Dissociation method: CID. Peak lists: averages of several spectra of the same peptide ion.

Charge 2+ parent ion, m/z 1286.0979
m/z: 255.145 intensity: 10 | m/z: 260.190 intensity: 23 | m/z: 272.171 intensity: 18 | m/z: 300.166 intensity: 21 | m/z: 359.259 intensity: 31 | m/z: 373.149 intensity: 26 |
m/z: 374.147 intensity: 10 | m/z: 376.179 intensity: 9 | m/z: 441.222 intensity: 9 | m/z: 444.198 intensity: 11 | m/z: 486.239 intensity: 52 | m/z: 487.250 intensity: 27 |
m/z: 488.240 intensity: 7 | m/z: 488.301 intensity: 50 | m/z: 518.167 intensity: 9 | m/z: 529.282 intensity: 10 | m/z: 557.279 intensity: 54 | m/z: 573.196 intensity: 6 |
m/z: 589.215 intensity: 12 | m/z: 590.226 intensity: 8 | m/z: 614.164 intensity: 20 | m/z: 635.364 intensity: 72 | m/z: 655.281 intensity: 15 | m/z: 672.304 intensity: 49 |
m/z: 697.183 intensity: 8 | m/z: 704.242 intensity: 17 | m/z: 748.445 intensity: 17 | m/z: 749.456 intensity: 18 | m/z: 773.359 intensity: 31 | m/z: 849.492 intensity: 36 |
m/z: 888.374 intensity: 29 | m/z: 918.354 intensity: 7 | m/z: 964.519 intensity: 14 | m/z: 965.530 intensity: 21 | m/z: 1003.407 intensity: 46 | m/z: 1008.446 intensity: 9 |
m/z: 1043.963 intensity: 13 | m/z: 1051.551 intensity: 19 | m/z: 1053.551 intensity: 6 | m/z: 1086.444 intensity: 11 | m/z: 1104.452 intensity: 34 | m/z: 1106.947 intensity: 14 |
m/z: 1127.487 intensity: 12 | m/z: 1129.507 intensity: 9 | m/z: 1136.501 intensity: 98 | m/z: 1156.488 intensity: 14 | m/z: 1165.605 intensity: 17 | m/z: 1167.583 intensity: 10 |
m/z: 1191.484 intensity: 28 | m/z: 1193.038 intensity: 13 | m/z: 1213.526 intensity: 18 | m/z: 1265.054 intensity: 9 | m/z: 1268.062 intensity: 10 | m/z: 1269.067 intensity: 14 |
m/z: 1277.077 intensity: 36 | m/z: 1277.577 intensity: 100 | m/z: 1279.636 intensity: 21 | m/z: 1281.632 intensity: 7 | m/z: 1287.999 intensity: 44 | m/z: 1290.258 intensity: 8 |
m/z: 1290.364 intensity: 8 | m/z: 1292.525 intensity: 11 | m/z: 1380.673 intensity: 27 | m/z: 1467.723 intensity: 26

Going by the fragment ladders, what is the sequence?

The neutral mass of the precursor (m/z 1286.0979, 2+) is 2570.181 Da.

Starting from water plus a proton (19.018), the y series reads from the C-terminus:
y2 260.190: +241.172 = a mass that would fit K + L/I
y3 359.259: +99.069 = V
y4 488.301: +129.042 = E
y5 635.364: +147.063 = F
y6 748.445: +113.081 = L/I
y7 849.492: +101.047 = T
y8 964.519: +115.027 = D
y9 1051.551: +87.032 = S
y10 1165.605: +114.054 = N
y11 1279.636: +114.031 = N
y12 1380.673: +101.037 = T
y13 1467.723: +87.050 = S
What remains between the final y ion and the whole peptide (MH+)? 1103.47 = residues not identified by this step

b fragments, read from the N-terminus, starting with one proton (1.007):
b2 300.166: +299.159 = a mass that would fit L/I + W
b3 486.239: +186.073 = W
b4 557.279: +71.040 = A
b5 672.304: +115.025 = D
b6 773.359: +101.055 = T
b7 888.374: +115.015 = D
b8 1003.407: +115.033 = D
b9 1104.452: +101.045 = T
b10 1191.484: +87.032 = S
b11 1292.525: +101.041 = T

Reading, N- to C-terminus: [299.159]WADTDDTSTNNSDTLFEV[241.172] (unresolved stretches are given as masses). Leu and Ile weigh the same, so both are written L.

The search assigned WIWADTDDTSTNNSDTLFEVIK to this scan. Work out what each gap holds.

299.159: WI, 299.163 by calculation
241.172: IK, 241.179 by calculation
Total: 2570.181 Da calculated, 2570.181 Da from the precursor.

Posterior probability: 0.99
Peak labels: y2 (260.19), a2 (272.17), b2 (300.17), y3 (359.26), int(WAD) (373.15), int(WAD) 13C (374.15), int(FEV) (376.18), b3 (486.24), b3 13C (487.25), y4 (488.30), a4 (529.28), b4 (557.28), y5 (635.36), b5 (672.30), y6 (748.45), b6 (773.36), y7 (849.49), b7 (888.37), y8 (964.52), b8 (1003.41), y9 (1051.55), b9-H2O (1086.44), b9 (1104.45), y20-H2O²⁺ (1127.49), y20²⁺ (1136.50), y10 (1165.61), b10 (1191.48), y21²⁺ (1193.04), precursor-H2O²⁺ (1277.08), precursor-NH3²⁺ (1277.58), y11 (1279.64), b11 (1292.53), y12 (1380.67), y13 (1467.72)